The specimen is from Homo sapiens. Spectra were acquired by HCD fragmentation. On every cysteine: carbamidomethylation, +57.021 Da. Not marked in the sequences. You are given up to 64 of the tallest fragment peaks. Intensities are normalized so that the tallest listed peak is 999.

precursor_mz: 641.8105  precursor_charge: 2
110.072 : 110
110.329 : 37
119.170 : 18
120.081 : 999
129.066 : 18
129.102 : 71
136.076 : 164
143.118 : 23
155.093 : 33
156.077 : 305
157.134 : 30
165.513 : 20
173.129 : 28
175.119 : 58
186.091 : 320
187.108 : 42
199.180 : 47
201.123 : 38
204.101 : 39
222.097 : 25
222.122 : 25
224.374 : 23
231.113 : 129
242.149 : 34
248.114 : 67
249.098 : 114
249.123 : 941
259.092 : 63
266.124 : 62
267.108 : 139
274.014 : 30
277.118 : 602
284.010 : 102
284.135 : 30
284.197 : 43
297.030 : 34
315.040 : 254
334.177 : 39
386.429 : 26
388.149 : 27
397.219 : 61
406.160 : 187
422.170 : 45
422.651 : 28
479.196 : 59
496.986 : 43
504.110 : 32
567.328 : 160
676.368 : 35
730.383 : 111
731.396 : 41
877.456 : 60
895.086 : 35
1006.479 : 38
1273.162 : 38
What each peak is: 110.072 [Imm-H] | 120.081 [Imm-F] | 136.076 [Imm-Y] | 156.077 [y1] | 242.149 [int(LQ)] | 249.123 [a2] | 259.092 [int(EE)] | 266.124 [y2-H2O] | 267.108 [y2-NH3] | 277.118 [b2] | 284.135 [y2] | 284.197 [int(GLL)] | 334.177 [int(YGL)] | 388.149 [b3-H2O] | 397.219 [y3] | 406.160 [b3] | 567.328 [y5] | 730.383 [y6] | 877.456 [y7]
Best match: FEEFYGLLQH
Match probability: 99%
Not ruled out: nothing close
Theoretical neutral mass: 1281.6030 Da | Precursor error: +2.7 ppm | Intensity explained: 67% | Cleavages seen: 7 of 9 | Source protein: Partitioning defective 6 homolog beta (PARD6B, Q9BYG5) | Species: Homo sapiens | Observed mass: 1281.606 Da